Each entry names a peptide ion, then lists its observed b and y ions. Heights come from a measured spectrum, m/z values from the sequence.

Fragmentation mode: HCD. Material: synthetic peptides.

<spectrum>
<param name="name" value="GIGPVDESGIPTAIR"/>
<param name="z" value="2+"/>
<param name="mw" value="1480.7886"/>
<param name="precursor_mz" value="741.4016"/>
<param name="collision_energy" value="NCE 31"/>
<mz_array>171.11 175.12 228.13 288.20 325.19 359.24 424.26 460.29 539.28 557.34 627.84 656.35 668.33 727.45 755.36 814.48 925.46 943.52 1058.55 1157.62 1254.67 1311.69</mz_array>
<intensity_array>10 20 11 8 4 3 5 3 4 100 24 19 2 30 7 43 4 28 49 10 5 8</intensity_array>
<ion>"b2" "y1" "b3" "y2" "b4" "y3" "b5" "y4" "b6" "y5" "y12²⁺" "y13²⁺" "b7" "y7" "b8" "y8" "b10" "y9" "y10" "y11" "y12" "y13"</ion>
</spectrum>

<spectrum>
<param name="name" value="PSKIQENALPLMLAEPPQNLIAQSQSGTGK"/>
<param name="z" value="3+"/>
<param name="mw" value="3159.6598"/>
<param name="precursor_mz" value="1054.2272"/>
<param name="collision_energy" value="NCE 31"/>
<mz_array>147.11 204.13 313.19 342.19 449.24 539.80 554.33 664.33 683.37 714.88 763.40 792.38 863.42 976.51 981.54 1036.55 1191.67 1203.63 1322.71 1331.69 1428.74 1428.75 1507.78 1525.80 1635.88</mz_array>
<intensity_array>3 3 3 4 8 3 2 14 2 8 100 9 22 7 21 3 3 4 4 3 7 7 3 26 8</intensity_array>
<ion>"y1" "y2" "b3" "b6²⁺" "y5" "b10²⁺" "b5" "y7" "b6" "y14²⁺" "y15²⁺" "y8" "y9" "y10" "b9" "b19²⁺" "b11" "y12" "b12" "y13" "y14" "b27²⁺" "b29²⁺" "y15" "b15"</ion>
</spectrum>

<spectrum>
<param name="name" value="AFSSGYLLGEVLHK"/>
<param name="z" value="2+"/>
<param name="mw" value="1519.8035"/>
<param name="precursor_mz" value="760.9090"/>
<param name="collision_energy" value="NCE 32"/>
<mz_array>147.11 219.11 284.17 306.14 397.26 450.20 496.32 564.82 608.34 613.26 625.37 651.86 682.39 725.39 726.35 795.47 839.43 908.56 1025.49 1071.62 1128.64 1215.67 1302.71</mz_array>
<intensity_array>19 52 53 18 27 6 20 5 9 10 11 18 100 3 7 80 3 65 4 23 37 31 47</intensity_array>
<ion>"y1" "b2" "y2" "b3" "y3" "b5" "y4" "y10²⁺" "y11²⁺" "b6" "y5" "y12²⁺" "y6" "y13²⁺" "b7" "y7" "b8" "y8" "b10" "y9" "y10" "y11" "y12"</ion>
</spectrum>

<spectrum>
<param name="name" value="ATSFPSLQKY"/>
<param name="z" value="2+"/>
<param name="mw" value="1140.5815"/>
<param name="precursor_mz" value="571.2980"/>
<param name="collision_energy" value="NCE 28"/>
<mz_array>173.09 182.08 260.12 310.18 368.21 407.19 438.23 441.74 480.76 485.26 504.25 535.78 551.32 638.35 704.36 735.40 832.42 882.47 960.51 969.50 1070.55</mz_array>
<intensity_array>20 4 4 13 27 2 5 5 1 1 1 1 4 7 1 100 1 17 1 36 1</intensity_array>
<ion>"b2" "y1" "b3" "y2" "y6²⁺" "b4" "y3" "y7²⁺" "b9²⁺" "y8²⁺" "b5" "y9²⁺" "y4" "y5" "b7" "y6" "b8" "y7" "b9" "y8" "y9"</ion>
</spectrum>

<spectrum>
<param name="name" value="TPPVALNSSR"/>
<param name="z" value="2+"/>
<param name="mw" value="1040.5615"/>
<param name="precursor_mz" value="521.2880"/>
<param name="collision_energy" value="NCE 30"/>
<mz_array>175.12 199.11 296.16 349.18 395.23 422.24 463.23 466.27 470.76 576.31 579.35 647.35 746.42 843.47 940.52</mz_array>
<intensity_array>1 22 3 1 2 20 5 1 64 7 1 21 11 100 1</intensity_array>
<ion>"y1" "b2" "b3" "y3" "b4" "y8²⁺" "y4" "b5" "y9²⁺" "y5" "b6" "y6" "y7" "y8" "y9"</ion>
</spectrum>